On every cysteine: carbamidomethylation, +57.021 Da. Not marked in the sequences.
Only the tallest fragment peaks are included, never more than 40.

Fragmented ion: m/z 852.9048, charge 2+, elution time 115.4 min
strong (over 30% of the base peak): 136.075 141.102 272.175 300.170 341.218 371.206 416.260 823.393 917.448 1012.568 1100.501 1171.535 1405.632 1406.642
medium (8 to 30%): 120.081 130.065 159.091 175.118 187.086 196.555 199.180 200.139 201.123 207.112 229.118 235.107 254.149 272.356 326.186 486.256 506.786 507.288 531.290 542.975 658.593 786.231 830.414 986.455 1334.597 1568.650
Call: LWAYANYEYDALGR - confident
Calculated mass: 1703.7944 Da
Mass error: +0.4 ppm
Bond coverage: 9 of 13
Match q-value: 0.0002
Source protein: Ependymin-1-like (LOC115588969, A0A671XUL0)
Residues: 41-54
Neutral mass: 1703.795 Da
Peak annotations:
y10: 1171.535
b2: 300.170
y4: 416.260
y9: 1100.501
b3: 371.206
a2: 272.175
y7: 823.393
Imm-Y: 136.075
y12 isotope: 1406.642
y12: 1405.632
Imm-W: 159.091
y8: 986.455
y11: 1334.597
y5: 531.290
y1: 175.118
AY-CO internal: 207.112
AY internal: 235.107

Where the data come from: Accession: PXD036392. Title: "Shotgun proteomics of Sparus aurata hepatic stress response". In terms of species, the sample is from Sparus aurata. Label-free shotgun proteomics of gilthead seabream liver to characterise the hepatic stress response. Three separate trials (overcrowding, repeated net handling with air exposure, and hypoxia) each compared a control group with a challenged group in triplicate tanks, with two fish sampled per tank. Proteolytic enzyme: trypsin. Note that the instrument was Q Exactive.